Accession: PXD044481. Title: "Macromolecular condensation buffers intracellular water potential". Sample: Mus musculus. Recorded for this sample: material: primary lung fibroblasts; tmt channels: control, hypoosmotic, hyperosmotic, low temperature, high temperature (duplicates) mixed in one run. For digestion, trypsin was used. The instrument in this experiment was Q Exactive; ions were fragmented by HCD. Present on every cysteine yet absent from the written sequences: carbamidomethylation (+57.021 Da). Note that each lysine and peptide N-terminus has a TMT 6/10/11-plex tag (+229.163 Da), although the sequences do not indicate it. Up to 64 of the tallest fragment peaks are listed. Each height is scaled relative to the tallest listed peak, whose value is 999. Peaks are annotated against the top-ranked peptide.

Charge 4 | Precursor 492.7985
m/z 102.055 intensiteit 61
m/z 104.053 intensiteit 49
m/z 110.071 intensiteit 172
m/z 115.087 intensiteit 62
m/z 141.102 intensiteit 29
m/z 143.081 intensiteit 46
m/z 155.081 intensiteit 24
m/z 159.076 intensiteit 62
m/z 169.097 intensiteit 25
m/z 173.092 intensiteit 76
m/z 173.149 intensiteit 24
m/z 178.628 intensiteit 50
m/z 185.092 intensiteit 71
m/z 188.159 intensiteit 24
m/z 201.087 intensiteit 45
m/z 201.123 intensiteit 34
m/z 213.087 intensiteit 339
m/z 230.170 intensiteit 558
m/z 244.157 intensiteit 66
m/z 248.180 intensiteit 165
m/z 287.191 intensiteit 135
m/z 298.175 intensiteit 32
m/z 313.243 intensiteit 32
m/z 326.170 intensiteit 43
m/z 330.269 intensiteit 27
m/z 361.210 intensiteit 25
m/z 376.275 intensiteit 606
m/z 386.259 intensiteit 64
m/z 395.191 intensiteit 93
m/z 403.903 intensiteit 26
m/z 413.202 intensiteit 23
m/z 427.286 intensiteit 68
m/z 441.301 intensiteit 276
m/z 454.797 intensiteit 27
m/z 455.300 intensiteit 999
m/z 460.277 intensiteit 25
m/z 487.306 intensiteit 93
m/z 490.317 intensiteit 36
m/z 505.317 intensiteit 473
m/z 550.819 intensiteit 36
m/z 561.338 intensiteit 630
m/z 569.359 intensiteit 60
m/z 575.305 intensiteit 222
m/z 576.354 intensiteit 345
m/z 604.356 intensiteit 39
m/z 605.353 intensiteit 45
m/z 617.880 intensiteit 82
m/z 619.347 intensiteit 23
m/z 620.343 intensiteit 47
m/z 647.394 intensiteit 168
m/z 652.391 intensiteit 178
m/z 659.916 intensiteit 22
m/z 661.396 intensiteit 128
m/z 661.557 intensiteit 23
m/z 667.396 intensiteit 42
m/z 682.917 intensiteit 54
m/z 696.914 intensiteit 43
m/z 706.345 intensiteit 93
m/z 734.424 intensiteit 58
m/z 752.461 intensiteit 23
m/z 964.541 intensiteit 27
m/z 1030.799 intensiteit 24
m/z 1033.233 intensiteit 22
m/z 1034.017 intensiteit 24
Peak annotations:
- 376.28: y1
- 505.32: y2
- 576.35: y3
- 647.39: y4
- 734.42: y5
- 287.19: b1
- 455.30: b5 2+
- 561.34: b7 2+
- 617.88: b8 2+
- 661.40: b9 2+
- 696.91: b10 2+
- 487.31: y2-H2O
- 244.16: y2-H2O 2+
- 652.39: b9-H2O 2+
- 427.29: a3
- 115.09: internal AA-CO
- 141.10: internal PA-CO
- 143.08: internal AA
- 159.08: internal SA
- 169.10: internal PA
- 173.09: internal AE-CO
- 185.09: internal PD-CO
- 201.09: internal AE
- 201.12: internal LS
- 213.09: internal PD
- 326.17: internal PDL
- 413.20: internal PDLS
- 667.40: internal PKPD
- 102.06: imm. E
- 230.17: intact tag
Proposed sequence: GPAPKPDLSAAEK - 99%
Mods: only the fixed ones | Chemical formula: C80[13C]12H153N18[15N]3O25 | Theoretical neutral mass: 1967.1660 Da | Share of listed intensity explained: 74% | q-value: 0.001 | Protein: CD2-associated protein (Cd2ap, Q9JLQ0) | Species: Mus musculus